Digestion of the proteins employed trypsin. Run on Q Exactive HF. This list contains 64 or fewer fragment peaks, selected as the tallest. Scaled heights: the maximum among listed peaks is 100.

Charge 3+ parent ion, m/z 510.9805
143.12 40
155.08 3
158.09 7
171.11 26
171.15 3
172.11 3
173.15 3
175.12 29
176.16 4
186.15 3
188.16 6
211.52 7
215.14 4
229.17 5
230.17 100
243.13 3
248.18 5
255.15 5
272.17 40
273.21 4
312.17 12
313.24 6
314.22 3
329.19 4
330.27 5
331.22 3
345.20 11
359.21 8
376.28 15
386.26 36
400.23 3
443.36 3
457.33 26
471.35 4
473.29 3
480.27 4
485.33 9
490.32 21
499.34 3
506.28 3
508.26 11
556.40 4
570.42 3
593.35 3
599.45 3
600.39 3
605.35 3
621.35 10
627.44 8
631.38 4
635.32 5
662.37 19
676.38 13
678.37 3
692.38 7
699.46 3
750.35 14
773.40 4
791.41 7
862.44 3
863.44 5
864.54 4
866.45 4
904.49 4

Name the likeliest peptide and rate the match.
* AVVK[+229.1629]LEGDNK[+229.1629] 99%

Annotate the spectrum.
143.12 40 a2
155.08 3 none
158.09 7 none
171.11 26 b2
171.15 3 none
172.11 3 none
173.15 3 none
175.12 29 none
176.16 4 none
186.15 3 none
188.16 6 none
211.52 7 none
215.14 4 none
229.17 5 none
230.17 100 whole tag
243.13 3 none
248.18 5 none
255.15 5 none
272.17 40 none
273.21 4 none
312.17 12 none
313.24 6 none
314.22 3 b4(2+)
329.19 4 none
330.27 5 none
331.22 3 none
345.20 11 none
359.21 8 none
376.28 15 y1
386.26 36 none
400.23 3 none
443.36 3 none
457.33 26 none
471.35 4 none
473.29 3 y2-NH3
480.27 4 none
485.33 9 none
490.32 21 y2
499.34 3 none
506.28 3 none
508.26 11 none
556.40 4 int VVK[+229.1629]
570.42 3 int VK[+229.1629]L
593.35 3 none
599.45 3 a4
600.39 3 int K[+229.1629]LE
605.35 3 y3
621.35 10 none
627.44 8 b4
631.38 4 y7(2+)
635.32 5 none
662.37 19 y4
676.38 13 none
678.37 3 none
692.38 7 none
699.46 3 int VK[+229.1629]LE
750.35 14 none
773.40 4 y5-H2O
791.41 7 y5
862.44 3 none
863.44 5 none
864.54 4 none
866.45 4 none
904.49 4 y6

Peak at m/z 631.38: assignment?
The annotation at m/z 631.38 is y7(2+), which stands for the last 7 residues (KLEGDNK), charge 2+.

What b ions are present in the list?
b2 and b4.